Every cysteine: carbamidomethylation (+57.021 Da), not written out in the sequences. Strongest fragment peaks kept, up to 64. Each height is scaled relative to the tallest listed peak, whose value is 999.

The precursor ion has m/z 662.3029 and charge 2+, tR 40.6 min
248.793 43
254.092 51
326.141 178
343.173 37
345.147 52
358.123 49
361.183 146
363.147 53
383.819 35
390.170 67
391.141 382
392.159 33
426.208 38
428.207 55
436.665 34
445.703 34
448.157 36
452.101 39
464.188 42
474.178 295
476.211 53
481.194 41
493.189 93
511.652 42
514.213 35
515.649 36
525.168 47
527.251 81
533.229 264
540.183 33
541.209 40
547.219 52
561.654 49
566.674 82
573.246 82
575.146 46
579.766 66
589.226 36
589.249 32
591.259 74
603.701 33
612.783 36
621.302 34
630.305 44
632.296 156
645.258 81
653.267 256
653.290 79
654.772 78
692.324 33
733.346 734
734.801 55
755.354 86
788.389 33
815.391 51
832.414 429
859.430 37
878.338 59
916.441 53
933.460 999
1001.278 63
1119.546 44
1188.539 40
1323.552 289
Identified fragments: 579.766 y10-H2O^2, 589.249 b10^2, 832.414 y7, 933.460 y8, 1119.546 y9
Peptide call: FGWTGPKCDQK
Certainty: moderate, 80%
Alternative assignments: -

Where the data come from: Organism(s): Bos taurus. The peptides result from digestion with trypsin. What were the spectra measured on? timsTOF.